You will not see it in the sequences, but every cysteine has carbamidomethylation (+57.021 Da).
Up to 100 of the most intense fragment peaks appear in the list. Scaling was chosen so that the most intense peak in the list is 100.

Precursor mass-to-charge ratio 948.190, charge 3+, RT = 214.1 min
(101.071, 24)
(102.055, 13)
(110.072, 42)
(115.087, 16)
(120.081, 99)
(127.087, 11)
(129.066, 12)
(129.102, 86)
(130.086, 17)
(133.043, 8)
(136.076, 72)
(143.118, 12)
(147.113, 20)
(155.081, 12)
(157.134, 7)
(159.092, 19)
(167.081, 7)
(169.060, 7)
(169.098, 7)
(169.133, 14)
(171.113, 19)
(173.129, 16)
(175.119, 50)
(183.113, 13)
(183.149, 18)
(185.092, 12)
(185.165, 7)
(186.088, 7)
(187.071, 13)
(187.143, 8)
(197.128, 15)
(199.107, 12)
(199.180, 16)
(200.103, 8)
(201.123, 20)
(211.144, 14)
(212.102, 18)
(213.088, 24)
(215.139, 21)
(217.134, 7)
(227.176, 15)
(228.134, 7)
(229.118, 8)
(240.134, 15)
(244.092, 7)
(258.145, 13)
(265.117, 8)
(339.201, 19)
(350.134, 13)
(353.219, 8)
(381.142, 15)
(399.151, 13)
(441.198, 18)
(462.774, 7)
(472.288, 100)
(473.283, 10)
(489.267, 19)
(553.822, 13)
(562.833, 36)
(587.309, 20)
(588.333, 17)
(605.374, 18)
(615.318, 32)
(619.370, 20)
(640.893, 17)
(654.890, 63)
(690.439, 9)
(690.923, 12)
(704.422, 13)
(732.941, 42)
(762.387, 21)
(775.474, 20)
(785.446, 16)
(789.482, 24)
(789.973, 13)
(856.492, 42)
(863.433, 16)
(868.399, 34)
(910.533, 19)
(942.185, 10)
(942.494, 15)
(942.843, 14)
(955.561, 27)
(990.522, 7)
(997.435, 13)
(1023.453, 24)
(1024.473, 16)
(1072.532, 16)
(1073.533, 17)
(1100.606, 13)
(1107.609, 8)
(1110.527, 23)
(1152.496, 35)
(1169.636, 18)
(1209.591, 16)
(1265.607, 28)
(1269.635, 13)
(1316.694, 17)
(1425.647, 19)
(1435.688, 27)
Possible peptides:
  RPLRSSGVALSIAVGLLECTFPNTGAR (good, 90%)
Chemical formula: C123H208N38O37S
Theoretical neutral mass: 2841.5283 Da
Intensity explained: 31%
Cleavages seen: 13 of 26
Measured neutral mass: 2841.548 Da
Interpreted peaks: 102.055 [E immonium], 120.081 [F immonium], 133.043 [C(cam) immonium], 175.119 [y1], 228.134 [int(GVA)], 462.774 [b9(2+)], 553.822 [b11-H2O(2+)], 562.833 [b11(2+)], 615.318 [y6], 619.370 [b12(2+)], 654.890 [b13(2+)], 704.422 [b14(2+)], 732.941 [b15(2+)], 762.387 [y7], 789.482 [b16(2+)], 863.433 [y8], 910.533 [b18(2+)], 942.185 [parent-H2O(3+)], 942.494 [parent-NH3(3+)], 1023.453 [y9], 1107.609 [b11-NH3], 1152.496 [y10], 1265.607 [y11], 1435.688 [y13]

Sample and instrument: The material is from Homo sapiens. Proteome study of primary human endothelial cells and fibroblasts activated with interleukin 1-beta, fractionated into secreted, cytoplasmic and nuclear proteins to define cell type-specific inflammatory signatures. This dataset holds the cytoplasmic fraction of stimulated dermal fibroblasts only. Sample details: material: primary fibroblasts; treatment: interleukin 1-beta; extract: cytoplasmic fraction; method: Q Exactive, data-dependent, label-free. Proteolysis: trypsin. Fragmentation technique: HCD.